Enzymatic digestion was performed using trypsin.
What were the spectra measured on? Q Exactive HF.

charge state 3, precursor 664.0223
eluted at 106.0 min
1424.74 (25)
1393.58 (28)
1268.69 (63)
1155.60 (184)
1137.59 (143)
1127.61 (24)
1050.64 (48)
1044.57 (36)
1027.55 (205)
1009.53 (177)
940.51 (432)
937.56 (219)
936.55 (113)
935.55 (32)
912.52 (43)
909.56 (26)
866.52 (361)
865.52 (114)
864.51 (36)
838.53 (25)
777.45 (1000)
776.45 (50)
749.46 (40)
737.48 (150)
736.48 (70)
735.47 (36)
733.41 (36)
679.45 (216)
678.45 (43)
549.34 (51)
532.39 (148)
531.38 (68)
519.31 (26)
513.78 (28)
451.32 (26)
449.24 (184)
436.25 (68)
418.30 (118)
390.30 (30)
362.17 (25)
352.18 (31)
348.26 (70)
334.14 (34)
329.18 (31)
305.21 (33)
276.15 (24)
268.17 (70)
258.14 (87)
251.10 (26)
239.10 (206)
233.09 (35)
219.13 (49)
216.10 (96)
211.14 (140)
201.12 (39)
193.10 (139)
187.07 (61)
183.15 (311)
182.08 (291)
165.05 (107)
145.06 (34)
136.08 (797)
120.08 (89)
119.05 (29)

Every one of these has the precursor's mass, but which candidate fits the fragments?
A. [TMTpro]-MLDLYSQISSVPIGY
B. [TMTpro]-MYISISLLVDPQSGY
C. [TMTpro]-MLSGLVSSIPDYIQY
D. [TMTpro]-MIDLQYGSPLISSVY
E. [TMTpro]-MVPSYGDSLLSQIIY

A, peptide [TMTpro]-MLDLYSQISSVPIGY.

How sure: secure, 99%
Fragment annotation: b4 (777.45), Y immonium (136.08), b5 (940.51), int(PI-CO) (183.15), y1 (182.08), y2 (239.10), b6 (1027.55), y4 (449.24), b7 (1155.60), b6-H2O (1009.53), b7-H2O (1137.59), int(PI) (211.14), int(SQ) (216.10), int(PIG) (268.17), b1 (436.25), b8 (1268.69), b2 (549.34), a5 (912.52), a4 (749.46), int(IS) (201.12), int(YS-H2O) (233.09), tag ion (305.21), y3 (352.18), int(SQI) (329.18), int(YS) (251.10), b10-H2O (1424.74), a7 (1127.61)